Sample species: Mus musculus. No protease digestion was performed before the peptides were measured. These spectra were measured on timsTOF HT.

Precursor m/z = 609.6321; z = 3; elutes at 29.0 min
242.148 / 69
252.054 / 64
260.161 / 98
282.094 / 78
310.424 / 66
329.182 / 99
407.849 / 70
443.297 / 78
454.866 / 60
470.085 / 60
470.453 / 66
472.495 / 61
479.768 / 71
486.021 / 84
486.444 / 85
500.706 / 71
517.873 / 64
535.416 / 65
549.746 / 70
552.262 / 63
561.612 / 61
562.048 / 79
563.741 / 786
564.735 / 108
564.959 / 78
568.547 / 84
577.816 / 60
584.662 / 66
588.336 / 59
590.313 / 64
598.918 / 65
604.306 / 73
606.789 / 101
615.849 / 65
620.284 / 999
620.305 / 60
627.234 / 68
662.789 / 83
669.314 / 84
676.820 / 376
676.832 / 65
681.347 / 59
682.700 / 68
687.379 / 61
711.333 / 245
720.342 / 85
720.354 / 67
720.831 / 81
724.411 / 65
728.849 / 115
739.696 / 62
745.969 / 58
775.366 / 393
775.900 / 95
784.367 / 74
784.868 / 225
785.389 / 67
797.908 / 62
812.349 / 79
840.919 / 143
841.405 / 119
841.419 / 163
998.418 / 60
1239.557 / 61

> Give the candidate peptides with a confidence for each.
MTSHHFEGAQILSQLQ (confidence 0.99)

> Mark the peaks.
242.148 y2-H2O, 260.161 y2, 329.182 internal LSQ, 563.741 b10²⁺, 588.336 y5, 620.284 b11²⁺, 676.820 b12²⁺, 711.333 b13-H2O²⁺, 720.342 b13²⁺, 775.366 b14-H2O²⁺, 784.367 b14²⁺, 797.908 y14²⁺, 840.919 b15²⁺, 841.419 b15²⁺ iso1, 998.418 b9, 1239.557 b11

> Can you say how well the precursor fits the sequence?
The m/z should be 609.6333 in theory, so the error is -2.0 ppm.

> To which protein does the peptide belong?
Unconventional myosin-VI (Myo6, Q64331), residues 675 to 690.